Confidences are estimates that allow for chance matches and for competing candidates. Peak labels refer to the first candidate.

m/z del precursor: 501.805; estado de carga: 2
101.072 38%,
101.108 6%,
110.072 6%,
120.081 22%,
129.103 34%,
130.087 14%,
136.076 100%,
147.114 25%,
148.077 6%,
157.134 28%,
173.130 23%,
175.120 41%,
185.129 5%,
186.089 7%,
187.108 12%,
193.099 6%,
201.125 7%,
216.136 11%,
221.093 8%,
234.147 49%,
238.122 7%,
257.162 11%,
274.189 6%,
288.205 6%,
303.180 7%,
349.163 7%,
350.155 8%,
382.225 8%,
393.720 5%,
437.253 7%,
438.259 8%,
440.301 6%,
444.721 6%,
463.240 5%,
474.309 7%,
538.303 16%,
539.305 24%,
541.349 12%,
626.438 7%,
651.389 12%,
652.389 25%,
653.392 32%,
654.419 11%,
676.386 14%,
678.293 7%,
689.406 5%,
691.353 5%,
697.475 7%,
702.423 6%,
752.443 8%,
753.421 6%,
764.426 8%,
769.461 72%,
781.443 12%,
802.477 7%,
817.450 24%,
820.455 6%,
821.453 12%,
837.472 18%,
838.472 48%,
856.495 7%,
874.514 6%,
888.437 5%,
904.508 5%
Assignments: y1 +K at 147.114, y2 +S at 234.147, y6 at 676.386, b4 at 440.301, b5 +T at 541.349, b7 +LD at 769.461, b8 +S at 856.495, y1-18 at 129.103, y1-17 at 130.087, y2-18 at 216.136, imm(K) at 101.108
Likeliest peptide: RGLLTLDSK
Reliability: high, 99%
Elemental formula: C43H79N13O14 | Calculated mass: 1001.5869 Da | Matched intensity: 26% | Bond coverage: 5 of 8 | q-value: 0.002 | Protein's organism: Saccharomyces cerevisiae | Observed mass: 1001.595 Da

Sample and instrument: Sample organism: Saccharomyces cerevisiae. Sample details: material: mitochondria; genotype: fmp40 deletion; method: Orbitrap Exploris 480, DDA positive mode. Protease: trypsin. Precursor fragmentation: HCD.